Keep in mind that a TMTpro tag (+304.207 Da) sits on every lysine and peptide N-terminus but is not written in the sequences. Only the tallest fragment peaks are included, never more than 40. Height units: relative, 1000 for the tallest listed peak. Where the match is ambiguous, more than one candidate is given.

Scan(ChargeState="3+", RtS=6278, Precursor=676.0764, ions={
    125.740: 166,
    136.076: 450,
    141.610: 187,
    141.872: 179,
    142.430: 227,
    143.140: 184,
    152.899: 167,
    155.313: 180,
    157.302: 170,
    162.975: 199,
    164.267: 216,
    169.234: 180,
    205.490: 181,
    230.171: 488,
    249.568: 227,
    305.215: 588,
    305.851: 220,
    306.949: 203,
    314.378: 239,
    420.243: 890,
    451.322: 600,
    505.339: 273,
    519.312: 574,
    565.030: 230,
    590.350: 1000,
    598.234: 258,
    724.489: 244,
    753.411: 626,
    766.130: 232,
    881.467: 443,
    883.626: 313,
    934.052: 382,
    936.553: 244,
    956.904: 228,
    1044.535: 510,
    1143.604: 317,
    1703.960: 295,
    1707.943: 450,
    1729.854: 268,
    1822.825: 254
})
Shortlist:
  DVAYQYVKK [near certain]
Error: -0.3 ppm
Matched intensity: 48%
Bond coverage: 8 of 8
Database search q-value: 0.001
From protein: Single-stranded DNA-binding protein, mitochondrial (Ssbp1, Q9CYR0)
Organism: Mus musculus
Order not shown by the fragments: none
Peak identities:
| m/z | ion |
|---|---|
| 136.076 | immonium Y |
| 305.215 | intact tag |
| 420.243 | b1 |
| 451.322 | y1 |
| 519.312 | b2 |
| 590.350 | b3 |
| 753.411 | b4 |
| 881.467 | b5 |
| 883.626 | y2 |
| 1044.535 | b6 |
| 1143.604 | b7 |

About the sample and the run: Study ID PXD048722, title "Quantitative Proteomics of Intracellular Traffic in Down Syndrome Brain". Organism(s): Mus musculus. Sample conditions: strain: Ts65Dn x B6C3F1 offspring; material: cerebral cortex synaptic fraction; extract: Triton-insoluble synaptic fraction. Digested with trypsin. MS instrument: Orbitrap Fusion.